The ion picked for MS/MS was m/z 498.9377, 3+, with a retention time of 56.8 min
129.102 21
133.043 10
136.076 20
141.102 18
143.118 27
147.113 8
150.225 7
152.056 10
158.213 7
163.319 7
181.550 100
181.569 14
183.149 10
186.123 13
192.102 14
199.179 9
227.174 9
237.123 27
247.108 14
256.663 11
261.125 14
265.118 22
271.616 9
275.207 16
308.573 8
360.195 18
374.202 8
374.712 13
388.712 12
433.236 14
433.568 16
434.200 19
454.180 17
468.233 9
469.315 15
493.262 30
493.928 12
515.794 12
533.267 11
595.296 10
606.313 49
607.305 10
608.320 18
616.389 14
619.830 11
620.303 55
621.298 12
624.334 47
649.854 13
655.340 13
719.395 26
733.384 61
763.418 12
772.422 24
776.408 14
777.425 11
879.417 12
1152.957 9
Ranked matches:
1) K[Carbamidomethyl]AVLFC[Carbamidomethyl]LSEDKK - more likely than not, 80%
2) [Carbamidomethyl]-KAVLFC[Carbamidomethyl]LSEDKK - less likely, 10%
The doubt is over which residue is modified.
From protein: Cofilin-1 (Cfl1, P18760)
Labelled peaks for the leading candidate: y5 at 606.31; precursor-NH3³⁺ at 493.26; y6 at 719.40; y1-H2O at 129.10; y6²⁺ at 360.20; y2 at 275.21; b4 at 469.32; b6 at 776.41; b5 at 616.39; y11²⁺ at 655.34; y7 at 879.42; b6²⁺ at 388.71; y10²⁺ at 619.83; imm. C(cam) at 133.04; y1 at 147.11

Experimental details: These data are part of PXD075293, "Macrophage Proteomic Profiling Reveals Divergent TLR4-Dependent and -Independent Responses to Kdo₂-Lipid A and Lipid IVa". The sample was obtained from Mus musculus. Experimental condition: strain: immortalized bone-marrow-derived macrophages (iBMDM); material: cells; genotype: AOAH knockout; treatment: Pam3CSK4 priming then transfected Kdo2-lipid A (double stimulation); time: 6 h priming then 24 h transfection. Proteins were proteolysed with trypsin. MS2 spectra: HCD, acquired on LTQ Orbitrap Elite.